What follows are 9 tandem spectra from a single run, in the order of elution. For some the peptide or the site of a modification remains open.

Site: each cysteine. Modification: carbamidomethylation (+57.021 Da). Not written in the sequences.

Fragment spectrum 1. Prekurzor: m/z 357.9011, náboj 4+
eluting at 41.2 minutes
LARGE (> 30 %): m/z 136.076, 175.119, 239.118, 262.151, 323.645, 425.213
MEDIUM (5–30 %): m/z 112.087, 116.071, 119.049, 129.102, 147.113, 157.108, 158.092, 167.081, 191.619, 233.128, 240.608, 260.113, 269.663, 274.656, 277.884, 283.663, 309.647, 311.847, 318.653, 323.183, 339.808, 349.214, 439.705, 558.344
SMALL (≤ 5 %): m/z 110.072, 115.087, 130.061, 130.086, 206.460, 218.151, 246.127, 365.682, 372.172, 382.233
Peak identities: y1 +R 175.119, y2 +S 262.151, y3 +Y 425.213, b2²⁺ +RR 157.108, b3²⁺ +S[Phospho] 240.608, y1-NH3 158.092, b3-H3PO4 382.233, b3-H3PO4²⁺ 191.619, b5-H3PO4²⁺ 323.645, b6-H3PO4²⁺ 372.172, R-NH3 immonium 112.087, Y immonium 136.076
Candidate: RRS[Phospho]PS[Phospho]PYYSR (confidence 95%)
Precursor neutral mass: 1427.575 Da

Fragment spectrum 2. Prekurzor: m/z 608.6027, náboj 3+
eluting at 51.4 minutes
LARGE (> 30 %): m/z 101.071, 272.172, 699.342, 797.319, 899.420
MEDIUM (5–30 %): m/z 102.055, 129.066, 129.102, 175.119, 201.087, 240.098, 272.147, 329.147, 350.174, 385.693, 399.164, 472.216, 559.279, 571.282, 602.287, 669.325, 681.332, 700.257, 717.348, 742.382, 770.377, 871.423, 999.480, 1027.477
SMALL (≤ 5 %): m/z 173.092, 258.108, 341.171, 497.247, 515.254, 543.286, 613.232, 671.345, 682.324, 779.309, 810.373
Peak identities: y1 +R 175.119, y2 +P 272.172, y5 +SSS[Phospho] 613.232, y7 +PS 797.319, y7²⁺ 399.164, b4 472.216, b5 +V 571.282, b6 +Q 699.342, b6²⁺ 350.174, b7 +A 770.377, b7²⁺ 385.693, b8 +E 899.420, b9 +Q 1027.477, y5-H3PO4 515.254, y6-H3PO4 602.287, y7-H2O 779.309, b6-H2O 681.332, b6-H2O²⁺ 341.171, a5 543.286, a6 671.345, a7 742.382, a8 871.423, a9 999.480, AE-CO internal 173.092, AE internal 201.087, EQ-H2O internal 240.098, EQ internal 258.108, QAE internal 329.147, Q immonium 101.071, E immonium 102.055
Candidate: ADREVQAEQPSSSS[Phospho]PR (confidence 90%); ADREVQAEQPSSS[Phospho]SPR (confidence 5%)
Precursor neutral mass: 1822.786 Da

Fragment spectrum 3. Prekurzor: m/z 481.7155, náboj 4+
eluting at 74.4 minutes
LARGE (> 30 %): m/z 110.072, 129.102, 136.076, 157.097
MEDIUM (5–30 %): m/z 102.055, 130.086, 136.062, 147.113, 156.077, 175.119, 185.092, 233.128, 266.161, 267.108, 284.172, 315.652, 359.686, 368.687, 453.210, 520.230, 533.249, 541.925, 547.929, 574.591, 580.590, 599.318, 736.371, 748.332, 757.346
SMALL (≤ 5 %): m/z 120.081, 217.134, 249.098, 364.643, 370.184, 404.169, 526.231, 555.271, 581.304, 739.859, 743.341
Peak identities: y1 +K 147.113, y2 +H 284.172, y5 +SVE 599.318, y6 +H 736.371, y6²⁺ 368.687, y9²⁺ +PFE 555.271, y13³⁺ 526.231, y14³⁺ +Y 580.590, b2 +SP 185.092, y1-H2O 129.102, y1-NH3 130.086, y2-H2O 266.161, y5-H2O 581.304, y6-H2O²⁺ 359.686, y13-H3PO4²⁺ 739.859, b6-H2O²⁺ 315.652, a2 157.097, EH-H2O internal 249.098, EH internal 267.108, EHSV internal 453.210, E immonium 102.055, H immonium 110.072, F immonium 120.081, Y immonium 136.076
Candidate: SPYGSRS[Phospho]PFEHSVEHK (confidence 55%); SPYGS[Phospho]RSPFEHSVEHK (confidence 30%); something else (confidence 15%)
Precursor neutral mass: 1922.833 Da

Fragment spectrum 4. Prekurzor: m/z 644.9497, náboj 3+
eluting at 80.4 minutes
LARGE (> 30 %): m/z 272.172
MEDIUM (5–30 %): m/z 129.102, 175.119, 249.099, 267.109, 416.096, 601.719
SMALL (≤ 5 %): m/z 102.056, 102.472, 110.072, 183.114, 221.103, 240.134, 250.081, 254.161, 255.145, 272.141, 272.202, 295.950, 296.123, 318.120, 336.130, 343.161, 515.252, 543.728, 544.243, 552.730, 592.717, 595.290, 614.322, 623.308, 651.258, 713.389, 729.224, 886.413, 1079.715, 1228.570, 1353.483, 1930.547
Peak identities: y1 +R 175.119, y2 +P 272.172, y5 +GAD 515.252, y6 +V 614.322, y7 +V 713.389, b2 +EH 267.109, y2-H2O 254.161, y2-NH3 255.145, b2-H2O 249.099, b3-H3PO4 336.130, b3-H2O 416.096, b6-H2O 729.224, b10-H2O²⁺ 601.719, b11-H2O²⁺ 651.258, a1 102.056, VGAD internal 343.161, H immonium 110.072
Candidate: EHS[Phospho]PSESEKEVVGADPR (confidence 90%)
Precursor neutral mass: 1931.827 Da

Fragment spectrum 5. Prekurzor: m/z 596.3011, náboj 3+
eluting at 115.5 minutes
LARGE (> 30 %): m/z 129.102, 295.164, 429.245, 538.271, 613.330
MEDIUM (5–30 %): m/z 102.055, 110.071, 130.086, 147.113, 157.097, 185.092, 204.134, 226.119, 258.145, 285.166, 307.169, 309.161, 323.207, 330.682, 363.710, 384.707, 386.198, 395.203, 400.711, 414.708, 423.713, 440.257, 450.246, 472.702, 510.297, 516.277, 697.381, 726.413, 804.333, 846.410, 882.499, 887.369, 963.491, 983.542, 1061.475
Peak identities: y1 +K 147.113, y2 +G 204.134, y4 +PQ 429.245, y5 +S 516.277, y6 +P 613.330, y6²⁺ 307.169, y7 +L 726.413, y7²⁺ 363.710, y9 +GV 882.499, y10 +T 983.542, b3 +RGA 285.166, b8 804.333, b11 +TGV 1061.475, y1-H2O 129.102, y1-NH3 130.086, b6-H3PO4 538.271, b9-H2O 887.369, b10-H2O²⁺ 472.702, b11-H3PO4 963.491, GV internal 157.097, PS internal 185.092, PQ internal 226.119, TGV internal 258.145
Candidate: RGAPSS[Phospho]PATGVLPSPQGK (confidence 75%); RGAPS[Phospho]SPATGVLPSPQGK (confidence 25%)
Precursor neutral mass: 1785.881 Da

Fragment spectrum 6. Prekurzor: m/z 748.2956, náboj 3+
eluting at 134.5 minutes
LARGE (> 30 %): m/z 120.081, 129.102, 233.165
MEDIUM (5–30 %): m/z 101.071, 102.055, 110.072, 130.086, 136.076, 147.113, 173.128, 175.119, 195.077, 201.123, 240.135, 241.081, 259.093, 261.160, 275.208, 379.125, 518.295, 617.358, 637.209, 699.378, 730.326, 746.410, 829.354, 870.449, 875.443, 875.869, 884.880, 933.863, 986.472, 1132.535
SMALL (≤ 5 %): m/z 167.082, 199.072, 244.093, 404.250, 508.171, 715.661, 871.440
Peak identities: y1 +K 147.113, y2 +K 275.208, y3 +E 404.250, y4 +N 518.295, y5 +V 617.358, y6 +E 746.410, y7 +E 875.443, y9 +EQ 1132.535, b2 +FL 261.160, y1-H2O 129.102, y1-NH3 130.086, y8-NH3 986.472, y12-H3PO4²⁺ 730.326, a2 233.165, EE-H2O internal 241.081, NE internal 244.093, EE internal 259.093, Q immonium 101.071, E immonium 102.055, F immonium 120.081
Candidate: FLET[Phospho]DS[Phospho]EEEQEEVNEKK (confidence 99%)
Precursor neutral mass: 2241.865 Da

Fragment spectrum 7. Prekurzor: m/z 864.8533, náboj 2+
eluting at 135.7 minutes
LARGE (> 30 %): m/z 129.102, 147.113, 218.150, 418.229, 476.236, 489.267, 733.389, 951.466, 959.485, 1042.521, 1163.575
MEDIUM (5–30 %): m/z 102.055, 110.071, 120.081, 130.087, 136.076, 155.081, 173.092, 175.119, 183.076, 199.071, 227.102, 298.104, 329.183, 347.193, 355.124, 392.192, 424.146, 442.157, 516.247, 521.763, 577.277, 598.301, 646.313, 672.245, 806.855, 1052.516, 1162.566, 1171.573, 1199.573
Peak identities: y1 +K 147.113, y2 +A 218.150, y3 +E 347.193, y4 +A 418.229, y5 +A 489.267, y7 +PF 733.389, y9 +PE 959.485, y1-H2O 129.102, y1-NH3 130.087, y3-H2O 329.183, y10-H3PO4 1042.521, y10-H3PO4²⁺ 521.763, y11-H3PO4 1171.573, b2-H2O 183.076, b3-H2O 298.104, b4-H2O 355.124, b5-H2O 442.157, b7-H3PO4 672.245, a1 102.055, a2 173.092, PE internal 227.102, PFAAE internal 516.247, F immonium 120.081
Candidate: EADGSET[Phospho]PEPFAAEAK (confidence 99%)
Precursor neutral mass: 1727.692 Da

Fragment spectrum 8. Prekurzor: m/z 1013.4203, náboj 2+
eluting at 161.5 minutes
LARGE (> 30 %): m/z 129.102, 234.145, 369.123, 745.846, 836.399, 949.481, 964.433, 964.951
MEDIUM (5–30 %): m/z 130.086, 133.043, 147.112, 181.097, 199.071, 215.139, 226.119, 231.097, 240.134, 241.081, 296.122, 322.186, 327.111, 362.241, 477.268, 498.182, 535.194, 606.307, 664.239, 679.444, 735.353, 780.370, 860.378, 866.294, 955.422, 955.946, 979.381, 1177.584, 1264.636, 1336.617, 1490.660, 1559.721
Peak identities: y1 +K 147.112, y2 +S 234.145, y3 +K 362.241, y4 +D 477.268, y5 +E 606.307, y6 +E 735.353, y7 +T 836.399, y8 +I 949.481, y10 +DI 1177.584, y11 +S 1264.636, b3 +[Gln->pyro-Glu]-QPC 369.123, y1-H2O 129.102, y1-NH3 130.086, y14-H3PO4 1559.721, y14-H3PO4²⁺ 780.370, y15-H3PO4²⁺ 860.378, b5-H3PO4 535.194, b6-H3PO4 664.239, b8-H3PO4 866.294, b9-H3PO4 979.381, a2 181.097, precursor-H3PO4²⁺ 964.433, IT internal 215.139, TE internal 231.097, C(cam) immonium 133.043
Candidate: [Gln->pyro-Glu]-QPCPS[Phospho]ESDIITEEDKSK (confidence 95%)
Precursor neutral mass: 2024.826 Da

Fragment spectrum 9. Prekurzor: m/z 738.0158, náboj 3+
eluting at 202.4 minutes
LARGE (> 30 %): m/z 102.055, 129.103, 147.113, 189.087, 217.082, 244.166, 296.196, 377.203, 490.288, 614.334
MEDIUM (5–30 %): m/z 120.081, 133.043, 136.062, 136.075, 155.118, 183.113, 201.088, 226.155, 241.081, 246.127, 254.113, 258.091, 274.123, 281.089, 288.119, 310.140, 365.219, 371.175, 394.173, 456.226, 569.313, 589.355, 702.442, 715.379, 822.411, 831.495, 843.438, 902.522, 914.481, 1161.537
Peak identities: y1 +K 147.113, y2 +P 244.166, y5 +PCI 614.334, y6 +T 715.379, y7 +Q 843.438, y8 +A 914.481, y10 +SC 1161.537, b2 +S[Phospho]L 281.089, b3 +L 394.173, y1-H2O 129.103, y2-H2O 226.155, b2-H3PO4 183.113, b3-H3PO4 296.196, b4-H3PO4 456.226, b5-H3PO4 569.313, CLP internal 371.175, C(cam) immonium 133.043
Candidate: S[Phospho]LLCLPSSISCAQTPCIPK (confidence 99%)
Precursor neutral mass: 2211.026 Da

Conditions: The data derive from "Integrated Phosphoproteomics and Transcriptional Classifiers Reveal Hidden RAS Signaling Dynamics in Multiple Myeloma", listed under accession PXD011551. organism=Homo sapiens. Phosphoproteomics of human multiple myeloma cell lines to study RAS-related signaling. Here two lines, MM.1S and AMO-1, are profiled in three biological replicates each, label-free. Sample conditions: health: multiple myeloma; strain: AMO-1; extract: phosphopeptide enrichment (Fe3+-IMAC). Enzyme: trypsin. How were the spectra acquired? On Q Exactive Plus, using HCD.